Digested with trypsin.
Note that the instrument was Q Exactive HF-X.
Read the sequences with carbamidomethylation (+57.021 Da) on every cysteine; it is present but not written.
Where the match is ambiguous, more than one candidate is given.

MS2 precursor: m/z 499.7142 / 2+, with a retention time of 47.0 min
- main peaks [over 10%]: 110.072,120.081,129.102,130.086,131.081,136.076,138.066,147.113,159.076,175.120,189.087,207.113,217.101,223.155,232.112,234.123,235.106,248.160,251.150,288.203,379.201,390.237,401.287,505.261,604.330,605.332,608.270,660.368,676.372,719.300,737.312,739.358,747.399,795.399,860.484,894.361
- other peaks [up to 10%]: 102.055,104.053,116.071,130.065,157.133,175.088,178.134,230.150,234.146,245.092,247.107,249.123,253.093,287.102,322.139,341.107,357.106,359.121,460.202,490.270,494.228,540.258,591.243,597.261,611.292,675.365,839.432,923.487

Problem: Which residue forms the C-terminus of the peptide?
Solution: Lysine, K.

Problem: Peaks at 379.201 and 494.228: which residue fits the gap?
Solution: The interval measures 115.027 and matches aspartate (D), residue mass 115.027.

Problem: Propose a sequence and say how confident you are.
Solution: NFENDMTK (almost certain)

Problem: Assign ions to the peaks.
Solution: immonium E = 102.055; immonium M = 104.053; immonium F = 120.081; y1-H2O = 129.102; y1-NH3 = 130.086; y1 = 147.113; y2-H2O = 230.150; a2 = 234.123; b2-NH3 = 245.092; y2 = 248.160; internal END-H2O = 341.107; internal END = 359.121; y3 = 379.201; y4 = 494.228; y5-NH3 = 591.243; y5 = 608.270; y6-H2O = 719.300; y6 = 737.312